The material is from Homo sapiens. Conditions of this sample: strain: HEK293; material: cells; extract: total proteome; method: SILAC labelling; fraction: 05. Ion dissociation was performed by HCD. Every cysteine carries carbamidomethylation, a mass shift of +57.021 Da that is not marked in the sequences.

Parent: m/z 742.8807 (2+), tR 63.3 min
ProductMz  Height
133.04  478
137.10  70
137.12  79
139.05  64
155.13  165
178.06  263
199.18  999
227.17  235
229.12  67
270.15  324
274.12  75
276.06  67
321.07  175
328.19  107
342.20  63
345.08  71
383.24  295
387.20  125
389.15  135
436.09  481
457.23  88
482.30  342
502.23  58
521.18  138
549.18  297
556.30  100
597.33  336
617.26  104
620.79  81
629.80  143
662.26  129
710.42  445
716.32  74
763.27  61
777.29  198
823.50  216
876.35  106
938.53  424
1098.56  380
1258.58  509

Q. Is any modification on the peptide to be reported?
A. No, nothing to report.

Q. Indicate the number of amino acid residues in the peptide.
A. A total of 13 residues.

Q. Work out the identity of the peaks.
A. 199.18 a2+, 1258.58 y11+, 436.09 int. CCD, 133.04 imm. C(cam), 710.42 y7+, 938.53 y9+, 1098.56 y10+, 597.33 y6+, 227.17 b2+, 823.50 y8+, 321.07 int. CC, 389.15 int. CDL, 662.26 b5+, 387.20 b3+, 274.12 int. IC, 229.12 int. DL, 276.06 int. CD, 342.20 int. DLI, 502.23 int. CDLI

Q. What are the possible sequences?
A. {"IICCDLISPTVPP": "probable"}

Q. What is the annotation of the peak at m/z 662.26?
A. mz=662.26; ion=b5+; description=the first 5 residues (IICCD), charge 1+

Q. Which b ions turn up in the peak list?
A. b2, b3 and b5.

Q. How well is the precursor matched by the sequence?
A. The computed m/z is 742.8780; the error is therefore +3.6 ppm.

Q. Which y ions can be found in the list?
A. y6, y7, y8, y9, y10 and y11.